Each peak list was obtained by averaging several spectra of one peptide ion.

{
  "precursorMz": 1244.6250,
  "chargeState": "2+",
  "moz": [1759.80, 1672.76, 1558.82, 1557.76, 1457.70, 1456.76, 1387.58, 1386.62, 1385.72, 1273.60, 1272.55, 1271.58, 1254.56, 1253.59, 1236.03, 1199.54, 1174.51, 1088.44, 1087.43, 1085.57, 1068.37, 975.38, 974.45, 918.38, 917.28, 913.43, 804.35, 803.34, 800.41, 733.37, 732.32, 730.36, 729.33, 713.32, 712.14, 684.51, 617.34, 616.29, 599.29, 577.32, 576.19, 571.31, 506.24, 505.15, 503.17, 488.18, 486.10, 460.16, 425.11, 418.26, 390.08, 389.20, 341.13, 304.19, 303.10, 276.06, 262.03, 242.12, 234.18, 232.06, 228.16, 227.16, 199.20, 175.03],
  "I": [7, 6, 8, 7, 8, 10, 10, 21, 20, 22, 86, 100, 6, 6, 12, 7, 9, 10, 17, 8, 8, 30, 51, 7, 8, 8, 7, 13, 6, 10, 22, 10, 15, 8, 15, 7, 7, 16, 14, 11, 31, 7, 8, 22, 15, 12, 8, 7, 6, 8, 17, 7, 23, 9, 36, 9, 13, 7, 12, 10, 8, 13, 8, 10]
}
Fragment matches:
- y1 +R, 175.03
- y2 +G, 232.06
- y3 +A, 303.10
- y4 +D, 418.26
- y5 +S, 505.15
- y6 +A, 576.19
- y8 +GV, 732.32
- y9 +A, 803.34
- y10 +N, 917.28
- y11 +G, 974.45
- y12 +L, 1087.43
- y13 +S, 1174.51
- y14 +P, 1271.58
- y15 +N, 1385.72
- y16 +A, 1456.76
- y17 +T, 1557.76
- y18 +N[Deamidated], 1672.76
- y19 +S, 1759.80
- b2 +LL, 227.16
- b3 +N, 341.13
- b4 +F, 488.18
- b5 +Q, 616.29
- b6 +L, 729.33
- y14-H2O, 1253.59
- y14-NH3, 1254.56
- y15-H2O²⁺, 684.51
- b5-NH3, 599.29
- b8-H2O, 913.43
- b10-H2O, 1085.57
- b11-H2O, 1199.54
- a2, 199.20
- a4, 460.16
- y5+i, 506.24
- y6+i, 577.32
- b5+i, 617.34
- y8+i, 733.37
- y9+i, 804.35
- y11+i, 975.38
- y12+i, 1088.44
- y14+i, 1272.55
- y15+i, 1386.62
- y16+i, 1457.70
- y17+i, 1558.82
Putative peptide: LLNFQLSN[Deamidated]TANPSLGNAGVASDAGR 60%; or LLNFQLSNTAN[Deamidated]PSLGNAGVASDAGR 30%; or LLNFQ[Deamidated]LSNTANPSLGNAGVASDAGR 5%
Same sequence; the site is what is uncertain.

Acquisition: The sample was taken from Zea mays. Spectra were acquired by HCD fragmentation. Expect fragment mass errors of up to 0.5 m/z.